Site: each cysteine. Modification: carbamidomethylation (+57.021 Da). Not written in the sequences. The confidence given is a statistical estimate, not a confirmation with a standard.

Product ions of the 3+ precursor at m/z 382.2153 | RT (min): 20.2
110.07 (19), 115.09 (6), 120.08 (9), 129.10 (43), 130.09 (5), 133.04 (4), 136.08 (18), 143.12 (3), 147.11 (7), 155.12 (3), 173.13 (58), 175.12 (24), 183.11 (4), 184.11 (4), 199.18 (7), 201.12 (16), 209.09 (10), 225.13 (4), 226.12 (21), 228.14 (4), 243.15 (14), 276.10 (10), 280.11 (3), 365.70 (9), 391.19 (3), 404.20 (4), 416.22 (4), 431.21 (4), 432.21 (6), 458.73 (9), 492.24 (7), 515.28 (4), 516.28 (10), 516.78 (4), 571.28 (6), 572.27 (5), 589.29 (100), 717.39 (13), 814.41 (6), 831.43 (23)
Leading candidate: LSINKPTSER [99%]
Formula: C48H85N15O17; Calculated monoisotopic mass: 1143.6248 Da; Precursor mass error: -0.6 ppm; Cleavages seen: 8 of 9; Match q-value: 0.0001; Protein match: Kinetochore protein NDC80 homolog (NDC80, O14777); Protein positions: 43-52; Taxon: Homo sapiens; Neutral mass: 1143.624 Da
Fragment ions: 173.13 a2; 175.12 y1; 183.11 b2-H2O; 201.12 b2; 228.14 internal-IN; 243.15 internal-NK; 391.19 y3; 416.22 y7++; 492.24 y4; 516.28 y9++; 571.28 y5-H2O; 572.27 y5-NH3; 589.29 y5; 717.39 y6; 814.41 y7-NH3; 831.43 y7

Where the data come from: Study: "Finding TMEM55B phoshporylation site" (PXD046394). This one is from Homo sapiens. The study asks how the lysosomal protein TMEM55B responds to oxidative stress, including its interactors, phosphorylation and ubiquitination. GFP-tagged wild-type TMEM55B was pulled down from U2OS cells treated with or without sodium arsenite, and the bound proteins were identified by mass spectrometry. Experimental condition: strain: U2OS; material: cells; genotype: TMEM55B wild type-GFP expression (adenovirus); extract: GFP pull-down, gel band, chymotrypsin digest. Instrument and fragmentation method: Orbitrap Fusion Lumos, HCD.